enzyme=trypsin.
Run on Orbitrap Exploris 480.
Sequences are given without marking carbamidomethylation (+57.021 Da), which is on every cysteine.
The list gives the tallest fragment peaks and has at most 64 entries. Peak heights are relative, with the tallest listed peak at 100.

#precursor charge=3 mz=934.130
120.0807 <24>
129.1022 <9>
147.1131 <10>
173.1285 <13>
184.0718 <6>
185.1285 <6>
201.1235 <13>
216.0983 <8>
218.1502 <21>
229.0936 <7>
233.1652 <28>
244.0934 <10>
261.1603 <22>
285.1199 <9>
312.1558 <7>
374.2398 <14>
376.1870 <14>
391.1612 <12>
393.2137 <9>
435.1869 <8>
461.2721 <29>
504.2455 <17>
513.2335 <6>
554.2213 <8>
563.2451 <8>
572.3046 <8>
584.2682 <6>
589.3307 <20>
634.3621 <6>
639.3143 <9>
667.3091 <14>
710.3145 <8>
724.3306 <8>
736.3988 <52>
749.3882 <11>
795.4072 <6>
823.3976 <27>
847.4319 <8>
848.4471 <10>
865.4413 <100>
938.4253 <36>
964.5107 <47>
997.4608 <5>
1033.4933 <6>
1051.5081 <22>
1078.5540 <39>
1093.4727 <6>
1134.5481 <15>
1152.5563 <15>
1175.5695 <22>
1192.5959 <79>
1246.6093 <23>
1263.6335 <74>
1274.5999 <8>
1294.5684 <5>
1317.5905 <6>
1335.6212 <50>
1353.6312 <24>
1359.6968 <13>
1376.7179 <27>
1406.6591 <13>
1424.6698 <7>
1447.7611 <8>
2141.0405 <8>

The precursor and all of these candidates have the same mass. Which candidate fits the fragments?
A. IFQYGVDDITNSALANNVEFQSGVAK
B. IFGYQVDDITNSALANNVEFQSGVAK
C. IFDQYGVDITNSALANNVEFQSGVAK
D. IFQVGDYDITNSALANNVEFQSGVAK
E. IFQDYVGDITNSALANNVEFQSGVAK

Candidate C. b and y ions with a match: 20 for A, 20 for B, 24 for C, 21 for D and 22 for E.

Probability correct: 99%
Interpreted peaks: y1 +K 147.11, y2 +A 218.15, y4 +GV 374.24, y5 +S 461.27, y6 +Q 589.33, y7 +F 736.40, y8 +E 865.44, y9 +V 964.51, y10 +N 1078.55, y11 +N 1192.60, y12 +A 1263.63, y13 +L 1376.72, y14 +A 1447.76, b2 +IF 261.16, b3 +D 376.19, b4 +Q 504.25, b5 +Y 667.31, b6 +G 724.33, b7 +V 823.40, b8 +D 938.43, b9 +I 1051.51, b10 +T 1152.56, b12 +NS 1353.63, b13 +A 1424.67, y1-H2O 129.10, y2-NH3 201.12, y6-NH3 572.30, y8-H2O 847.43, y11-NH3 1175.57, y12-NH3 1246.61, y13-NH3 1359.70, b9-H2O 1033.49, b10-H2O 1134.55, b12-H2O 1335.62, b13-H2O 1406.66, a2 233.17, a5 639.31, a7 795.41, internal AL 185.13, internal TN 216.10, internal NN 229.09, internal DQ 244.09, internal FDQ 391.16, internal YGVD 435.19, internal FDQY 554.22, imm. F 120.08